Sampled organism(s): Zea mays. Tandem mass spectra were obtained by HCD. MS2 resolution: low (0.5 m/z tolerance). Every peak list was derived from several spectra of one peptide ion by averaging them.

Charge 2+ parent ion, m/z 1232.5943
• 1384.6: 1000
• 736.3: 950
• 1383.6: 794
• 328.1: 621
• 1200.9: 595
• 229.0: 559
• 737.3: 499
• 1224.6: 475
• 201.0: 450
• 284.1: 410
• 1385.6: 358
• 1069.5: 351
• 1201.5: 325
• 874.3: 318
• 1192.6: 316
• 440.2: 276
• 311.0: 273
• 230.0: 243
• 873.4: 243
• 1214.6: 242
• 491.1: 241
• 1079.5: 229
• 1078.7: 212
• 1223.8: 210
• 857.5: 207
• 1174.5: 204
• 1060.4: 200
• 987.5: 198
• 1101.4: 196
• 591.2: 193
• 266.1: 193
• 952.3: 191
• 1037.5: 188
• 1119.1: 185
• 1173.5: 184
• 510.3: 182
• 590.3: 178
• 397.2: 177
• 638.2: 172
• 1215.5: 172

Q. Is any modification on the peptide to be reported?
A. Yes, the peptide bears oxidation on M5.

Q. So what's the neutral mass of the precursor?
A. The calculation (m/z − 1.00728) × 2 returns 2463.174 Da.

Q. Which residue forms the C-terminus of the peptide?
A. K = lysine.

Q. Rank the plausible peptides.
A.
1) DIVYM[+15.9949]ENAEPINGEHPEILHK, 99%

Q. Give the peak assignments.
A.
ion	m/z
a2	201.0
b2	229.0
y2-H2O	266.1
y2	284.1
b3	328.1
y3	397.2
b4	491.1
y4	510.3
b5	638.2
y6	736.3
y6 M+1	737.3
y7	873.4
b8	952.3
y17²⁺	987.5
y10	1173.5
y12	1383.6

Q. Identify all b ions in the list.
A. b2, b3, b4, b5 and b8.

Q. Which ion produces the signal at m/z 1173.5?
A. m/z 1173.5: y10, the last 10 residues (NGEHPEILHK), charge 1+.

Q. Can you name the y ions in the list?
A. y2, y3, y4, y6, y7, y10, y12 and y17.